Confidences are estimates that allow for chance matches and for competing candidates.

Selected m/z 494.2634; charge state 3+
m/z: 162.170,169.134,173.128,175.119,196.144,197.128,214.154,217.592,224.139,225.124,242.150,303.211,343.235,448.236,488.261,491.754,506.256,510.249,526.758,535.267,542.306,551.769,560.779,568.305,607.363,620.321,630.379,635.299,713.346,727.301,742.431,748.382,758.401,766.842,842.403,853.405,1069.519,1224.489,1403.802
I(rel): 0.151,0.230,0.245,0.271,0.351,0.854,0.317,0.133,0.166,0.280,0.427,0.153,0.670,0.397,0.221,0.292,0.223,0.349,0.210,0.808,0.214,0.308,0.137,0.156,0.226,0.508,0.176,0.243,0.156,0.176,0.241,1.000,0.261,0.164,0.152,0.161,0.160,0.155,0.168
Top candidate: QLGISSHENATPVK
Certainty: 90%
Other candidates: none close
Modified residues: none | Error: +0.1 ppm | Matched intensity: 56% | Taxon: Mus musculus | Order taken from the database: Q1-L2, G3-I4, E8-T11, P12-K14
Peak identities:
y_3 +PVK 343.235
y_7 758.401
y_8^2 +H 448.236
y_9^2 +S 491.754
y_10 +S 1069.519
y_10^2 535.267
y_12^2 +GI 620.321
b_2 +QL 242.150
y_10-NH3^2 526.758
b_2-H2O 224.139
b_2-NH3 225.124
b_6-H2O 568.305
b_10-H2O^2 510.249
b_11-H2O^2 560.779
a_2 214.154
precursor-H2O^3 488.261
internal-PV-CO 169.134
internal-PV 197.128

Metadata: Taxon: Mus musculus. Digested with trypsin. Measured on Orbitrap Exploris 480 (HCD).